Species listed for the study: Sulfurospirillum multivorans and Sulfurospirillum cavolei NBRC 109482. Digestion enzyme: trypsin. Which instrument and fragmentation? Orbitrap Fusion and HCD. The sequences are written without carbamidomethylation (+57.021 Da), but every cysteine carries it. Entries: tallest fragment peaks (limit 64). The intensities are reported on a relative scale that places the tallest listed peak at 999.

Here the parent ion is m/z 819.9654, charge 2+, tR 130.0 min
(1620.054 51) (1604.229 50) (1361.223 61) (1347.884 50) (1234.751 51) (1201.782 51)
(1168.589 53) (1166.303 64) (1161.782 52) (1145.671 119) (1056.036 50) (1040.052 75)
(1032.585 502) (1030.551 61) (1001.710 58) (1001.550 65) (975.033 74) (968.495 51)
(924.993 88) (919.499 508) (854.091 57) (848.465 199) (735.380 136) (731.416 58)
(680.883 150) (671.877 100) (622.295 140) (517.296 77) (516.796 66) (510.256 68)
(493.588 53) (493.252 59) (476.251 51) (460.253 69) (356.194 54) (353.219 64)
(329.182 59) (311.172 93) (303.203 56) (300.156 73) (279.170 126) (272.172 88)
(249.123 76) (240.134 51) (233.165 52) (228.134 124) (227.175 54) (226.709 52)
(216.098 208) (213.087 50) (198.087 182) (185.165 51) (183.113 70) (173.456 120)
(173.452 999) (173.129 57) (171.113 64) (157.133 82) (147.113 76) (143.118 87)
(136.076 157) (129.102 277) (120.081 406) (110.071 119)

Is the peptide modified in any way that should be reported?
The answer is no.

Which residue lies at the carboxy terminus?
Leucine or isoleucine, L/I.

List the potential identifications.
AGNIHELLALLNTFI
Est. probability: 99%

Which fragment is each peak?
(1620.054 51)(?) (1604.229 50)(?) (1361.223 61)(?) (1347.884 50)(?) (1234.751 51)(?) (1201.782 51)(?)
(1168.589 53)(?) (1166.303 64)(?) (1161.782 52)(?) (1145.671 119)(b11) (1056.036 50)(?) (1040.052 75)(?)
(1032.585 502)(b10) (1030.551 61)(?) (1001.710 58)(?) (1001.550 65)(?) (975.033 74)(?) (968.495 51)(?)
(924.993 88)(?) (919.499 508)(b9) (854.091 57)(?) (848.465 199)(b8) (735.380 136)(b7) (731.416 58)(?)
(680.883 150)(b13++) (671.877 100)(b13-H2O++) (622.295 140)(b6) (517.296 77)(b10++ isotope) (516.796 66)(b10++) (510.256 68)(?)
(493.588 53)(?) (493.252 59)(b5) (476.251 51)(y4-H2O) (460.253 69)(b9++) (356.194 54)(b4) (353.219 64)(?)
(329.182 59)(LNT internal) (311.172 93)(LNT-H2O internal) (303.203 56)(?) (300.156 73)(?) (279.170 126)(y2) (272.172 88)(?)
(249.123 76)(?) (240.134 51)(?) (233.165 52)(?) (228.134 124)(?) (227.175 54)(?) (226.709 52)(?)
(216.098 208)(?) (213.087 50)(?) (198.087 182)(?) (185.165 51)(?) (183.113 70)(?) (173.456 120)(?)
(173.452 999)(?) (173.129 57)(?) (171.113 64)(?) (157.133 82)(?) (147.113 76)(?) (143.118 87)(?)
(136.076 157)(?) (129.102 277)(?) (120.081 406)(F immonium) (110.071 119)(H immonium)

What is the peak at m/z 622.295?
The annotation at m/z 622.295 is b6, which stands for the first 6 residues (AGNIHE), charge 1+.

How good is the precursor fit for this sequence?
The calculated m/z equals 819.9643; accordingly, the error equals +1.3 ppm.

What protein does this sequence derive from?
phosphoglycolate phosphatase (gph1, A0AA86DZE0, Sulfurospirillum multivorans), residues 197 to 211.

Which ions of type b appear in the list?
b4, b5, b6, b7, b8, b9, b10, b11 and b13.